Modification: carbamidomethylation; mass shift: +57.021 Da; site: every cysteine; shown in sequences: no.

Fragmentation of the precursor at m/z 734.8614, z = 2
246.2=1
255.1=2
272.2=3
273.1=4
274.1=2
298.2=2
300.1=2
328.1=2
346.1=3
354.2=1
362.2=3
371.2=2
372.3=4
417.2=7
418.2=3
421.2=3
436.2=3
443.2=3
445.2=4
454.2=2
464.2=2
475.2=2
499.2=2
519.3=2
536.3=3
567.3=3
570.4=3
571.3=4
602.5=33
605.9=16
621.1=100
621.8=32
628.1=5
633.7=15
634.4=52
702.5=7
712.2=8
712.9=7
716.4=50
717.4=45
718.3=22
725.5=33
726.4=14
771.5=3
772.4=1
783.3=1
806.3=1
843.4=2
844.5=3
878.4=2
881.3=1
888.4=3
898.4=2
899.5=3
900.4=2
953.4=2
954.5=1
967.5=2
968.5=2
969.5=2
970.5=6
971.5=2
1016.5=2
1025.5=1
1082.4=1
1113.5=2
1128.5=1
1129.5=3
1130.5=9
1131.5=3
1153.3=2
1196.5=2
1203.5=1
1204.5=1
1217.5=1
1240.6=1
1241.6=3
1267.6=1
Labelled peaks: 298.2 = y2 +FK(+4.03) | 571.3 = y5 +SSV | 771.5 = y7 +TV | 899.5 = y8 +Q | 970.5 = y9 +A | 1130.5 = y10 +C | 634.4 = y11^2 +H | 570.4 = b5 | 898.4 = b8 +QTV | 1113.5 = y10-NH3 | 725.5 = precursor-H2O^2 | 772.4 = y7 iso1 | 900.4 = y8 iso1 | 971.5 = y9 iso1 | 1131.5 = y10 iso1
Best candidate: NSHCAQTVSSVFK(+4.03)
Conf.: 99%
Mods: a SILAC label on K13
Elemental formula: C61H93[2H]4N19O21S
Intensity explained: 21%
Bond coverage: 7 of 12
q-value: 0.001
From protein: HEAT repeat-containing protein 1 (HEATR1, Q9H583)
Taxon: Homo sapiens
Neutral mass: 1467.708 Da
Order taken from the database: N1-S2, T7-V8, S9-V11, F12-K13

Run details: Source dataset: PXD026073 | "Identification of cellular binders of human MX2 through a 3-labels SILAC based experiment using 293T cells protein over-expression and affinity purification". The origin of the sample is Homo sapiens. Recorded for this sample: strain: 293T; material: cell lysate; extract: streptavidin affinity purification. Enzyme used for proteolysis: trypsin. Spectra from LTQ Orbitrap Velos. Expect fragment mass errors of up to 0.5 m/z.